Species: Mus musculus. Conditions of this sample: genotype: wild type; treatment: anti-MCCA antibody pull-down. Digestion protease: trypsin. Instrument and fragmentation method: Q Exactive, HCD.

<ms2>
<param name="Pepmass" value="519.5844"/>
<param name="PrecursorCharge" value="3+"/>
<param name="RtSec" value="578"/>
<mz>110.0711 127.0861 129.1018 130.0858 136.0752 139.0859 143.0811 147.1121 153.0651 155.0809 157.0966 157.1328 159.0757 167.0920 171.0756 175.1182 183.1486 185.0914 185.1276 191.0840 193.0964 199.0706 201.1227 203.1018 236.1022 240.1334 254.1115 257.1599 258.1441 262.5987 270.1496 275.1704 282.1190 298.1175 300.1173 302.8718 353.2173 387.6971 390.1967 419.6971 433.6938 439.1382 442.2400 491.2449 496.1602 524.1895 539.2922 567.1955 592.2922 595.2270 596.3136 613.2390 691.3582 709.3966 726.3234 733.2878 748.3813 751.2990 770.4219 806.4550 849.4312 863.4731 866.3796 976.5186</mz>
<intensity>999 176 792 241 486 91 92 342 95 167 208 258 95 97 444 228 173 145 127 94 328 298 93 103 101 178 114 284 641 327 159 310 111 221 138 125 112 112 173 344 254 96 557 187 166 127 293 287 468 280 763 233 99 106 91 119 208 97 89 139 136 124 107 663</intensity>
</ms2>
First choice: M[+15.9949]AHE[-18.0106]GALTGVTTDQK, probability 0.80
Fragment assignments:
y1 +K: 147.11
y2 +Q: 275.17
y3 +D: 390.20
y4 +T: 491.24
y5 +T: 592.29
y6 +V: 691.36
y7 +G: 748.38
y8 +T: 849.43
b5: 524.19
b5^2: 262.60
b6 +A: 595.23
b6^2: 298.12
b9 +LTG: 866.38
b9^2: 433.69
y1-18: 129.10
y1-17: 130.09
y2-18: 257.16
y2-17: 258.14
b2-64: 155.08
a2: 191.08
imm H: 110.07